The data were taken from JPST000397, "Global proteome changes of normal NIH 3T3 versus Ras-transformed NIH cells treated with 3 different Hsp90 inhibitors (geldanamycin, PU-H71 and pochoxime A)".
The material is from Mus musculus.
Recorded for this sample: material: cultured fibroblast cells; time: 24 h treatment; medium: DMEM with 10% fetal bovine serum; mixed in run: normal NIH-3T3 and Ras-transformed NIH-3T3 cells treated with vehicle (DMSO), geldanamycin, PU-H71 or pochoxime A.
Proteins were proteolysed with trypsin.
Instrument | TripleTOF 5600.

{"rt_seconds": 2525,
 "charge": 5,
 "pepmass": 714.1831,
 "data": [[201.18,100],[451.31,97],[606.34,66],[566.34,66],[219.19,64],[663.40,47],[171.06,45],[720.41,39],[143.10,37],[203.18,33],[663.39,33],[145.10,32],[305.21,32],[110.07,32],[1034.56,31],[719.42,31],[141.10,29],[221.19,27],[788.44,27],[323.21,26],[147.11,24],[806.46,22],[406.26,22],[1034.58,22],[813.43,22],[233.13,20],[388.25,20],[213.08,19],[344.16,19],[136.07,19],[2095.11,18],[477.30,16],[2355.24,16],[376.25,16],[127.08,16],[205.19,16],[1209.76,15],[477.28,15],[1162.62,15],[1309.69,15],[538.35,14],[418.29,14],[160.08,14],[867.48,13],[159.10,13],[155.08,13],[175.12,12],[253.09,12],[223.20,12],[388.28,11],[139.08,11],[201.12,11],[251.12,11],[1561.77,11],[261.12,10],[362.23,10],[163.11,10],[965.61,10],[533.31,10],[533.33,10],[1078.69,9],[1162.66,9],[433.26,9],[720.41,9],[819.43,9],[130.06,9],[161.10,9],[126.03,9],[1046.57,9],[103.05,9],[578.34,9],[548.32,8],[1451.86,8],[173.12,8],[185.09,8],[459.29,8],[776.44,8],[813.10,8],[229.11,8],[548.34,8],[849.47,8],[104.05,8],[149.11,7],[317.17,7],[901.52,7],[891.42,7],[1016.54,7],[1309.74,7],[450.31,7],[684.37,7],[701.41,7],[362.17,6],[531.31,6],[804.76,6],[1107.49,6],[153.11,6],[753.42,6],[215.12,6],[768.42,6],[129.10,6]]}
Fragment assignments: y1+ +K[+304.2054] 451.31, y2+ +D 566.34, y3+ +P 663.40, y4+ +G 720.41, y5+ +F 867.48, y14+++ 753.42, b1+ +[+304.2054]-T 406.26, b2+ +A 477.30, b3+ +E 606.34, b4+ +L 719.42, b5+ +S 806.46, b7+ +LD 1034.58, b8+ +Q 1162.62, b9+ +F 1309.69, b11+ +HD 1561.77, b13+ +K[+304.2054]T 2095.11, b15+ +PY 2355.24, b16+++ +T 819.43, y2-H2O+ 548.32, y5-H2O+ 849.47, b2-H2O+ 459.29, b4-H2O+ 701.41, b5-H2O+ 788.44, b6-H2O+ 901.52, b7-H2O+ 1016.54, a3+ 578.34, internal TPY-H2O 344.16, internal TPY 362.17, H immonium 110.07, Y immonium 136.07
Peptide call: [+304.2054]-TAELSLDQFHDK[+304.2054]TPYTIMFGPDK[+304.2054]
Posterior probability: 99%
Mods: an iTRAQ 8-plex tag on the N-terminus, an iTRAQ 8-plex tag on K12 and an iTRAQ 8-plex tag on K23; Elemental formula: C141[13C]21H252N37[15N]3O47S; Theoretical neutral mass: 3565.8895 Da; Precursor mass error: -2.9 ppm; Matched intensity: 38%; Backbone bonds with an ion: 17 of 22; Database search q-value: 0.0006; Precursor neutral mass: 3565.879 Da